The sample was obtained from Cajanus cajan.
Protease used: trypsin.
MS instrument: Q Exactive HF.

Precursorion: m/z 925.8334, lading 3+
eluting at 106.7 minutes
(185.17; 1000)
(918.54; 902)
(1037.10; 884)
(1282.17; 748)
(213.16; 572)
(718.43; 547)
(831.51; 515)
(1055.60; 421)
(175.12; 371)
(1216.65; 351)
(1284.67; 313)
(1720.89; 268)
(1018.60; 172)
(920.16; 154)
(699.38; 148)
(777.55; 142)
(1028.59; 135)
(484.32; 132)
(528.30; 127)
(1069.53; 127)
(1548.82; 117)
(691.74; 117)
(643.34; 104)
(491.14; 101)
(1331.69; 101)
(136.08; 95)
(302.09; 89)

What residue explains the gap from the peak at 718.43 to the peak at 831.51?
The distance between the peaks is 113.08, which fits the residue mass of leucine or isoleucine (L/I), 113.08.

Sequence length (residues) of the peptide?
Length: 25 residues.

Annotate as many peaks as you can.
175.12 is y1 | 185.17 is a2 | 213.16 is b2 | 484.32 is y4 | 491.14 is internal MDED | 528.30 is y9(2+) | 699.38 is y13(2+) | 718.43 is y6 | 831.51 is y7 | 918.54 is y8 | 920.16 is parent-NH3(3+) | 1028.59 is y19-NH3(2+) | 1037.10 is y19(2+) | 1055.60 is y9 | 1069.53 is b9 | 1216.65 is y22(2+) | 1282.17 is y23(2+) | 1284.67 is y12 | 1331.69 is y24(2+) | 1720.89 is b16

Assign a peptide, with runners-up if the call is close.
LVMDEDPLRPLVLGGDHSISFPVIR (confidence 99%)

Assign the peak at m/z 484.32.
The ion y4 gives the peak at m/z 484.32; it corresponds to the last 4 residues (PVIR), charge 1+.

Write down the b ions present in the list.
b2, b9 and b16.